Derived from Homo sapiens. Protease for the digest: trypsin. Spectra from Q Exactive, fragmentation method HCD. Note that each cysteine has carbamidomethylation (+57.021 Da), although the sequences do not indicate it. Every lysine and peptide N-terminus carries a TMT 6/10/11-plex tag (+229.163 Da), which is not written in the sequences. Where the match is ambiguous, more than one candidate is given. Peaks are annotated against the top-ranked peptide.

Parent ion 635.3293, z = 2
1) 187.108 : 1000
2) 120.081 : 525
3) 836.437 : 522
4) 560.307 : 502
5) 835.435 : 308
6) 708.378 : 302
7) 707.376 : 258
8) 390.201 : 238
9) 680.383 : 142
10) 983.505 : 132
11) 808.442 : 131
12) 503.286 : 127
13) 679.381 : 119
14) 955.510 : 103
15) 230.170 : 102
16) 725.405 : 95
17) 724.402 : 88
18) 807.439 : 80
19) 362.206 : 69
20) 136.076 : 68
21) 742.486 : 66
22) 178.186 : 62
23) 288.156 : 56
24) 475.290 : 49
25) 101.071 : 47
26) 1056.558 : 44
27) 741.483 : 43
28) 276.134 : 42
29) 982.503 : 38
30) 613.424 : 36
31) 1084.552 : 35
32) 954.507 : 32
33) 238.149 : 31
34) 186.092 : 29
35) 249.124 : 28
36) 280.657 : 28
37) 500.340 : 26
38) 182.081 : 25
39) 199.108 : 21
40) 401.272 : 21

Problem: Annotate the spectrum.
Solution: 187.11 (y(2)+); 288.16 (y(3)+); 390.20 (b(1)+); 503.29 (b(2)+); 560.31 (b(3)+); 707.38 (b(4)+); 835.44 (b(5)+); 982.50 (b(6)+); 362.21 (a(1)+); 475.29 (a(2)+); 679.38 (a(4)+); 807.44 (a(5)+); 954.51 (a(6)+); 199.11 (int(TP)); 249.12 (int(FT)); 276.13 (int(FQ)); 101.07 (imm Q); 120.08 (imm F); 230.17 (cleaved tag)

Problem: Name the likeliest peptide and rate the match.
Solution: CLGFQFTPA (0.99)

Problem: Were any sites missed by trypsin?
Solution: No site was missed.